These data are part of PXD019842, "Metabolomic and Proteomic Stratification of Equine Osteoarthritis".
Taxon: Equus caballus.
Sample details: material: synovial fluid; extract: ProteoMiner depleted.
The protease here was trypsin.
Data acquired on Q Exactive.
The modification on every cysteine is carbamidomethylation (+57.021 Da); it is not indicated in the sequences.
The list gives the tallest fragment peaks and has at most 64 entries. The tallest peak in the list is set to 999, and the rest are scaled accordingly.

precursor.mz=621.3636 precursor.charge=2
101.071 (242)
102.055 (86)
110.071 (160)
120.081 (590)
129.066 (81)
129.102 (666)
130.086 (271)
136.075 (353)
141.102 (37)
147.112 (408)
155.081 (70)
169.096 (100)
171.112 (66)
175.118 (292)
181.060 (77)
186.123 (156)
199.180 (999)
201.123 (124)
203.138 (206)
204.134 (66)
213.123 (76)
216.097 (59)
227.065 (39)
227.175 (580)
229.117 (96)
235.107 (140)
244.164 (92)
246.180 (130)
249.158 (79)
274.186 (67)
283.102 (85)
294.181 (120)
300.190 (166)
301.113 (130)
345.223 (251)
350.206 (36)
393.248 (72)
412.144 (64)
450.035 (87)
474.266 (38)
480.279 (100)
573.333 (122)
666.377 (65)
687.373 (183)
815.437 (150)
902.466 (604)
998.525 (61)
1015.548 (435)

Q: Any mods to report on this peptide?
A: No, nothing to report.

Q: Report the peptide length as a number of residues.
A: 11 amino acid residues.

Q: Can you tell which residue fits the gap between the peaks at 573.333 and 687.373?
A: That is a gap of 114.040, so it matches asparagine (N) (residue mass 114.043).

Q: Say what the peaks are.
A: 175.118 y1, 345.223 y3, 474.266 y4, 573.333 y5, 687.373 y6, 815.437 y7, 902.466 y8, 1015.548 y9, 227.175 b2, 998.525 y9-NH3, 199.180 a2, 171.112 int. GI, 201.123 int. LS, 216.097 int. SQ, 229.117 int. VE, 101.071 imm(Q), 102.055 imm(E)

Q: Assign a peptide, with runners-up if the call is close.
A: LLLSQNVEGIR
ID confidence: almost certain, 99%

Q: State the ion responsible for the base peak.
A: m/z 199.180 is a2: the first 2 residues (LL), charge 1+, minus CO.

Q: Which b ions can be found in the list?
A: b2.

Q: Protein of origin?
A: Protein NDNF (NDNF, A0A9L0TCX8), residues 420 to 430.

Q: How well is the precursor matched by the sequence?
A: Calculated m/z 621.3642 implies an error of -1.0 ppm.